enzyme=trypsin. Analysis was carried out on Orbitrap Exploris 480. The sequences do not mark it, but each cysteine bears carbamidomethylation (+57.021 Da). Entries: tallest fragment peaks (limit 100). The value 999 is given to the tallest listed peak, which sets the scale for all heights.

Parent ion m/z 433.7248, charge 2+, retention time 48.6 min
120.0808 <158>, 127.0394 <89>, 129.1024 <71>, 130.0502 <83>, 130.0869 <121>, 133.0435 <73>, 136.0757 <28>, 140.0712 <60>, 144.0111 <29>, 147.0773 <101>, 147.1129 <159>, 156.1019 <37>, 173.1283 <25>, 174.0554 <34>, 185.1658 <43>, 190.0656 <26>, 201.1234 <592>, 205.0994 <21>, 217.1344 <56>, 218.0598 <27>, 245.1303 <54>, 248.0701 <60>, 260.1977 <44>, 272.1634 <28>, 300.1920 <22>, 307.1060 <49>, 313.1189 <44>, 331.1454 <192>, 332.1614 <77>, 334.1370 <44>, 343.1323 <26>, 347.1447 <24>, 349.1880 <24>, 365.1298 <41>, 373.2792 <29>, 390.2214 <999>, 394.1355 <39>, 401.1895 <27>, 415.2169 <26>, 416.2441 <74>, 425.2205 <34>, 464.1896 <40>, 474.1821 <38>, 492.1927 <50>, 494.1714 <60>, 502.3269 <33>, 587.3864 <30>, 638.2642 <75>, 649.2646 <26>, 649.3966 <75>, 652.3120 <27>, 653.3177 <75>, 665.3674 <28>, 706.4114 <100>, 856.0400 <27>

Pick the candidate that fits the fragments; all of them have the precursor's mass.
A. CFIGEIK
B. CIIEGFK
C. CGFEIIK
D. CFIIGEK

Which one? C, CGFEIIK. Looking at matched b and y ions, we get 3 for A, 2 for B, 9 for C and 2 for D.

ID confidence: very high
Identified fragments: 120.0808 is imm(F), 129.1024 is y1-H2O, 130.0869 is y1-NH3, 133.0435 is a1, 147.1129 is y1, 190.0656 is a2, 218.0598 is b2, 260.1977 is y2, 365.1298 is b3, 373.2792 is y3, 425.2205 is parent-NH3^2, 494.1714 is b4, 502.3269 is y4, 649.3966 is y5, 706.4114 is y6